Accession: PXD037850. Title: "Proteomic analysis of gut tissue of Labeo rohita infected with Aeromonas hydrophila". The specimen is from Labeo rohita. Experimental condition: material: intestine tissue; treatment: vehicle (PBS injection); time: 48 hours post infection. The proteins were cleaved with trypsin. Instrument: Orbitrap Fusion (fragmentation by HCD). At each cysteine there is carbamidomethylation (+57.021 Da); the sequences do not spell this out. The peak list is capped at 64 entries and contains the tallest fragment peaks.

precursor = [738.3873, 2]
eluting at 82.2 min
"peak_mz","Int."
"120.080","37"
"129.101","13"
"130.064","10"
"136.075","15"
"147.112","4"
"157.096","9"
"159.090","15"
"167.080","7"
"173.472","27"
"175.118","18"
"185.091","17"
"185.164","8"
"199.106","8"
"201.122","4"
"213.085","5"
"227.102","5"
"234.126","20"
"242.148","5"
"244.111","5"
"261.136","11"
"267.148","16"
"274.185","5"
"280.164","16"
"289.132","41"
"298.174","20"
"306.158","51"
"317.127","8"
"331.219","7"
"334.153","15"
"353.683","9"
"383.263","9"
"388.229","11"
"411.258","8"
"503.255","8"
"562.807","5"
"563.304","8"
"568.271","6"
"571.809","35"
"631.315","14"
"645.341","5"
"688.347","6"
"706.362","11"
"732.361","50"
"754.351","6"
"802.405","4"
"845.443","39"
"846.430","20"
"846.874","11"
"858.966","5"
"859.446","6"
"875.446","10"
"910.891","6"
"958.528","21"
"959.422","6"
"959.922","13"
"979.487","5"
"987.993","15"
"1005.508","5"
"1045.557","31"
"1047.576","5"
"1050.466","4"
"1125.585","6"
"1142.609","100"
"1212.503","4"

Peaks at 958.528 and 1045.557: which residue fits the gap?
A difference of 87.029 is observed; it matches serine (S), residue mass 87.032.

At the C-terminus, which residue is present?
Arginine (R)

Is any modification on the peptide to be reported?
No, there is none to report.

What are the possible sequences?
* WFPSLLTQDNVR, secure

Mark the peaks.
immonium F = 120.080, int PS-CO = 157.096, immonium W = 159.090, int PS-H2O = 167.080, y1 = 175.118, int PS = 185.091, int SL = 201.122, y2 = 274.185, int PSL-H2O = 280.164, int PSL = 298.174, a2 = 306.158, b2 = 334.153, y3 = 388.229, int PSLL = 411.258, y4 = 503.255, y10-H2O(2+) = 562.807, y10(2+) = 571.809, b5 = 631.315, y11(2+) = 645.341, y6 = 732.361, b7 = 845.443, y8 = 958.528, y9 = 1045.557, y10-NH3 = 1125.585, y10 = 1142.609

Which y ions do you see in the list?
y1, y2, y3, y4, y6, y8, y9, y10 and y11.